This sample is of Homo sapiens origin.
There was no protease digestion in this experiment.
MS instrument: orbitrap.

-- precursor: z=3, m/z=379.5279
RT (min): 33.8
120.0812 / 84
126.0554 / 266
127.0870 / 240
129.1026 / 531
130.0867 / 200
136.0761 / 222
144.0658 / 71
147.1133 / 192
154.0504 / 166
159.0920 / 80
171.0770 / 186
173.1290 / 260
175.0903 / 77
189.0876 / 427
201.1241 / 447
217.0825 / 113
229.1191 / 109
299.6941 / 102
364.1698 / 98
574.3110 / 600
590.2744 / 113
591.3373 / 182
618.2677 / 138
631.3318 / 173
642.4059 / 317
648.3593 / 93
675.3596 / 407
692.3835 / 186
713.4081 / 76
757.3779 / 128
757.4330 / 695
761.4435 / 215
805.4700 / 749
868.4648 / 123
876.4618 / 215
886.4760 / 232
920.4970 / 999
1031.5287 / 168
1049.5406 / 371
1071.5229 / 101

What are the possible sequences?
SEDITPRRY
Estimated confidence: near certain, 99%

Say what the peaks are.
- imm Y, 136.0761
- a2, 189.0876
- int DI-CO, 201.1241
- b2, 217.0825
- int DI, 229.1191
- y4-NH3, 574.3110
- y4, 591.3373
- y5-NH3, 675.3596
- y5, 692.3835
- y6, 805.4700
- y7, 920.4970
- y8-H2O, 1031.5287
- y8, 1049.5406

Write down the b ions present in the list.
b2.

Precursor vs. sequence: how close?
With a calculated m/z of 379.5280, the error comes to -0.3 ppm.

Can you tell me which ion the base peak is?
The ion at m/z 920.4970 is y7, corresponding to the last 7 residues (DITPRRY), charge 1+.

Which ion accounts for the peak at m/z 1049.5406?
The ion y8 accounts for m/z 1049.5406: the last 8 residues (EDITPRRY), charge 1+.